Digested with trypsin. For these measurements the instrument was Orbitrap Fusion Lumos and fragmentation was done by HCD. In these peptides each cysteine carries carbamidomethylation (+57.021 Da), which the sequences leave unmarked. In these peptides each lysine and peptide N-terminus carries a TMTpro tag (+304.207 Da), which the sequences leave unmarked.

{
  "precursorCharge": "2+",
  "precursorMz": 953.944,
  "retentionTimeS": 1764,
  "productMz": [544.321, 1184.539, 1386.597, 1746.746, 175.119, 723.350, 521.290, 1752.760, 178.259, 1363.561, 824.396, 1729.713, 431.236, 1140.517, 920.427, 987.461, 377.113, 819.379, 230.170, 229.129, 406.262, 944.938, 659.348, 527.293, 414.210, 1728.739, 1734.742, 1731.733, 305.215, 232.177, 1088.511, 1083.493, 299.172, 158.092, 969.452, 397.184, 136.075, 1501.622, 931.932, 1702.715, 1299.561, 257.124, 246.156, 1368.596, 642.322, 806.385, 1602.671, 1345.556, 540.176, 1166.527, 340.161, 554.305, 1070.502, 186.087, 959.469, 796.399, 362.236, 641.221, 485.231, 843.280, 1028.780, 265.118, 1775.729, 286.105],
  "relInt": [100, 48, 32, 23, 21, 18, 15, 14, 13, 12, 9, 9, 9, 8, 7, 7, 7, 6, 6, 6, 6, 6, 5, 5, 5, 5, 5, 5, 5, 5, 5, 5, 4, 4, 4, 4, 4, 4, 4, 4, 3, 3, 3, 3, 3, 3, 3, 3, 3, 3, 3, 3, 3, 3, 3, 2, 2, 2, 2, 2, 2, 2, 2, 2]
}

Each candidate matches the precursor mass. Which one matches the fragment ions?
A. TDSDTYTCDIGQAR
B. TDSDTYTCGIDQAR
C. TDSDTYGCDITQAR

A
Matched b and y ion counts: 19 for A, 16 for B and 13 for C.

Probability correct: 0.99
Ion assignments:
  175.12 y1
  246.16 y2
  431.24 y4
  544.32 y5
  659.35 y6
  819.38 y7
  920.43 y8
  1083.49 y9
  1184.54 y10
  1299.56 y11
  1386.60 y12
  1501.62 y13
  406.26 b1
  521.29 b2
  723.35 b4
  824.40 b5
  987.46 b6
  1088.51 b7
  1363.56 b9
  158.09 y1-NH3
  229.13 y2-NH3
  414.21 y4-NH3
  527.29 y5-NH3
  642.32 y6-NH3
  1166.53 y10-H2O
  1368.60 y12-H2O
  806.39 b5-H2O
  969.45 b6-H2O
  1070.50 b7-H2O
  1345.56 b9-H2O
  796.40 a5
  959.47 a6
  944.94 prec-H2O++
  186.09 int(GQ)
  257.12 int(GQA)
  265.12 int(TY)
  299.17 int(IGQ)
  377.11 int(TCD)
  540.18 int(YTCD)
  136.08 imm(Y)
  305.22 cleaved tag